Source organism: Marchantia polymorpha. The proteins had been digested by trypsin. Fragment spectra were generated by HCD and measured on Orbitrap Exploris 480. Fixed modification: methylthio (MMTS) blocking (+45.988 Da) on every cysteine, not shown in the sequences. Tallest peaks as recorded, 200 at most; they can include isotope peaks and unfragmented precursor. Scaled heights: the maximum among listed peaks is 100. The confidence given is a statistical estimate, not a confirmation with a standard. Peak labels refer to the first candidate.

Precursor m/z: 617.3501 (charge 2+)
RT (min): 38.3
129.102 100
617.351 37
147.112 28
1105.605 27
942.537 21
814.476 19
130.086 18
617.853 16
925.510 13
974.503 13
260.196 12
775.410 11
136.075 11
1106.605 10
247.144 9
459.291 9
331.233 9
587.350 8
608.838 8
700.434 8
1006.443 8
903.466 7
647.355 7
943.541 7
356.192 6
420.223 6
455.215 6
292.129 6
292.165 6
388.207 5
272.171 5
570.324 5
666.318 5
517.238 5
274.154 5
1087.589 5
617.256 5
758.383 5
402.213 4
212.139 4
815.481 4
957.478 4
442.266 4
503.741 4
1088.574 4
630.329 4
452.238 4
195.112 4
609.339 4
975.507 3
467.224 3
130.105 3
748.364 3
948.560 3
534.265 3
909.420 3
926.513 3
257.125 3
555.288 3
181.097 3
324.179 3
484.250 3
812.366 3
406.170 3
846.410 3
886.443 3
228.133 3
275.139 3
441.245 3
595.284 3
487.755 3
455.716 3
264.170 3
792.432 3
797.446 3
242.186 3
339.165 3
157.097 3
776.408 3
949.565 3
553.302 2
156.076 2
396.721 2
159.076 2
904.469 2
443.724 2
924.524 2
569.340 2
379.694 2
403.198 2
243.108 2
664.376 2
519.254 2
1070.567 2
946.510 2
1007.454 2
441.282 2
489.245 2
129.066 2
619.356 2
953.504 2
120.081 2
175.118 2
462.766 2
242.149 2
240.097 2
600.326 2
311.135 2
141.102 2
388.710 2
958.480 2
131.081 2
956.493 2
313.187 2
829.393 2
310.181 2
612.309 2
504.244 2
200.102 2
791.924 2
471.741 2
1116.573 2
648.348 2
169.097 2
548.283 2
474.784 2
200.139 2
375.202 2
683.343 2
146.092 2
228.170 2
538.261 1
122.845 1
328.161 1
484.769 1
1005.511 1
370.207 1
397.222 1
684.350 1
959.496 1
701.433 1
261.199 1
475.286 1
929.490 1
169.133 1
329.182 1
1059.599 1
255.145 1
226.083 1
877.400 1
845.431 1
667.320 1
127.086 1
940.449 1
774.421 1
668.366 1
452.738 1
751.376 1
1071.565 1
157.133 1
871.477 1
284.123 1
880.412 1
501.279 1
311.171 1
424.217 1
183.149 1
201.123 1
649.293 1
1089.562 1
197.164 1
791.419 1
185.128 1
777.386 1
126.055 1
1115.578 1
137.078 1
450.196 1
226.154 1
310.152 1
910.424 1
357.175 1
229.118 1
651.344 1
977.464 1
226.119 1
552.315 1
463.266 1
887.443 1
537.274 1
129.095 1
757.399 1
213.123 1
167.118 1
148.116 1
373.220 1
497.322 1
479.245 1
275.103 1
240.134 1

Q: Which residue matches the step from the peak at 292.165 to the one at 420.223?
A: That is a gap of 128.058, so it matches glutamine (Q) (residue mass 128.059).

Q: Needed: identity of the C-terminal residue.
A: Lysine, written K.

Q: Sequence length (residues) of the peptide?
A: Its length is 10 residues.

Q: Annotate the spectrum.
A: 129.102 y1-H2O, 130.086 y1-NH3, 130.105 y1-H2O iso1, 136.075 imm. Y, 137.078 imm. Y iso1, 147.112 y1, 148.116 y1 iso1, 157.133 internal-AL-CO, 185.128 internal-AL, 200.102 internal-QA, 200.139 internal-NL-CO, 228.133 internal-NL, 242.149 internal-LQ, 242.186 y2-H2O, 243.108 internal-QN, 257.125 internal-QQ, 260.196 y2, 261.199 y2 iso1, 264.170 a2, 274.154 b2-H2O, 275.139 b2-NH3, 292.129 internal-YQ, 292.165 b2, 313.187 internal-QAL, 324.179 b5(2+), 328.161 internal-QQA, 331.233 y3, 356.192 internal-QNL, 370.207 internal-LQQ, 379.694 b6-NH3(2+), 388.207 b6(2+), 388.710 b6(2+) iso1, 402.213 b3-H2O, 403.198 b3-NH3, 406.170 internal-YQN, 420.223 b3, 441.245 internal-LQQA, 441.282 y4-H2O, 442.266 y4-NH3, 443.724 b7-NH3(2+), 452.238 b7(2+), 452.738 b7(2+) iso1, 459.291 y4, 479.245 b8-NH3(2+), 484.250 internal-QNLQ, 487.755 b8(2+), 517.238 b4-NH3, 519.254 internal-YQNL, 534.265 b4, 553.302 y9(2+), 570.324 y5-NH3, 587.350 y5, 608.838 precursor-NH3(2+), 609.339 precursor-NH3(2+) iso1, 617.351 precursor(2+), 617.853 precursor(2+) iso1, 619.356 a5, 630.329 b5-NH3, 647.355 b5, 700.434 y6, 701.433 y6 iso1, 757.399 b6-H2O, 758.383 b6-NH3, 775.410 b6, 776.408 b6 iso1, 797.446 y7-NH3, 814.476 y7, 815.481 y7 iso1, 886.443 b7-NH3, 887.443 b7-NH3 iso1, 903.466 b7, 904.469 b7 iso1, 925.510 y8-NH3, 926.513 y8-NH3 iso1, 942.537 y8, 943.541 y8 iso1, 946.510 a8, 956.493 b8-H2O, 957.478 b8-NH3, 958.480 b8-NH3 iso1, 974.503 b8, 975.507 b8 iso1, 1059.599 a9, 1070.567 b9-NH3, 1071.565 b9-NH3 iso1, 1087.589 b9, 1088.574 y9-NH3, 1105.605 y9, 1106.605 y9 iso1

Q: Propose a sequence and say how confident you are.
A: KYQNLQQALK
Match probability: 99%
Lower-ranked matches: nothing close

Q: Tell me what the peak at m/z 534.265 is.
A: Ion: b4. m/z: 534.265. Corresponds to the first 4 residues (KYQN), charge 1+.